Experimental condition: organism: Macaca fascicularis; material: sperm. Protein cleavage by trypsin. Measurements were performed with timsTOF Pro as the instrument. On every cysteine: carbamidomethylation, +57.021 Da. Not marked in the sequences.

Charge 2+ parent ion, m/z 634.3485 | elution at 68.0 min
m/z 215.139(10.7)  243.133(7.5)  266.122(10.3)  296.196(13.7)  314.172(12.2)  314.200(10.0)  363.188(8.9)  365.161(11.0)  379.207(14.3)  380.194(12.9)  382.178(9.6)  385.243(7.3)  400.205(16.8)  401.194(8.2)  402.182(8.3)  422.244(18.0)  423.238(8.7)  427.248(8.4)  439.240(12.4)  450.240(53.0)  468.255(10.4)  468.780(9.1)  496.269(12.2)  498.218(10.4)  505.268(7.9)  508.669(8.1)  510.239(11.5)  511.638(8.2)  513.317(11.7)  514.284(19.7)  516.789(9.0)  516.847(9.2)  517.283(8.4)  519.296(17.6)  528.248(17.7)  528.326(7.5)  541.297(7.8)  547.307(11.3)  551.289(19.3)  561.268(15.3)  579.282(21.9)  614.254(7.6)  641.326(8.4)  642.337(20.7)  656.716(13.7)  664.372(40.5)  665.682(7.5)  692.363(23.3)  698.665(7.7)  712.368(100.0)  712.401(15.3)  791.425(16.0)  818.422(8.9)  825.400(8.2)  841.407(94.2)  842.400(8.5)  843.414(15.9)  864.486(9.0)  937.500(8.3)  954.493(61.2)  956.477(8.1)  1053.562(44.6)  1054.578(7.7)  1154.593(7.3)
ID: ITVLEALQHPF
Certainty: secure
Runners-up: none
Modifications: none
Molecular formula: C60H94N14O16
Monoisotopic mass: 1266.6972 Da
Precursor mass error: -11.6 ppm
Bonds covered: 7 of 10
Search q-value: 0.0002
Peptide ends: one end was not made by the enzyme
Peak identities: 215.139: b2 | 296.196: b3-18 | 314.200: b3 | 379.207: internal LQH | 427.248: internal LEAL | 450.240: internal ALQH | 510.239: y4-18 | 528.248: y4 | 641.326: y5 | 712.368: y6 | 841.407: y7 | 954.493: y8 | 1053.562: y9 | 1154.593: y10